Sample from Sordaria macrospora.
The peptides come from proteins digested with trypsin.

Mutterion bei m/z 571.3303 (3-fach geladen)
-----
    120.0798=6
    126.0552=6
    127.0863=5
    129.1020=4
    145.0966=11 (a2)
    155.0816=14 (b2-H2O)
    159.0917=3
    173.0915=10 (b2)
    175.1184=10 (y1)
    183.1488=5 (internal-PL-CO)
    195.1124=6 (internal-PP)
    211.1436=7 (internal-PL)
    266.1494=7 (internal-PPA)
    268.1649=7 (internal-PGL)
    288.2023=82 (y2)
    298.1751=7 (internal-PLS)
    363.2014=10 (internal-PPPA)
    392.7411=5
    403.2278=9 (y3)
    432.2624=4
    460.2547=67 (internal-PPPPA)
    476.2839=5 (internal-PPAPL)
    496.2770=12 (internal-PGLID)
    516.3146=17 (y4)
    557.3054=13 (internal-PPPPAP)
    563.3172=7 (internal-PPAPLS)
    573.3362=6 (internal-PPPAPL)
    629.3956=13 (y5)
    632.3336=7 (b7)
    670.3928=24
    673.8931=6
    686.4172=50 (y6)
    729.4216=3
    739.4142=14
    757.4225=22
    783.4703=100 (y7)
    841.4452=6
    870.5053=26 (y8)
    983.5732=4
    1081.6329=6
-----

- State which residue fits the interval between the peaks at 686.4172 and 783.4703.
  The gap equals 97.0531 and corresponds to proline (P), which has a residue mass of 97.0528.

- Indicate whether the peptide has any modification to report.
  The answer is no.

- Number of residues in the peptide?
  A total of 17 residues.

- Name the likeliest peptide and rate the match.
  ATPPPPAPLSPGLIDLR
Confidence: 99%

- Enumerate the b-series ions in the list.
  b2 and b7.

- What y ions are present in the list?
  y1, y2, y3, y4, y5, y6, y7 and y8.

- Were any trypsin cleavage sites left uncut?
  No missed sites.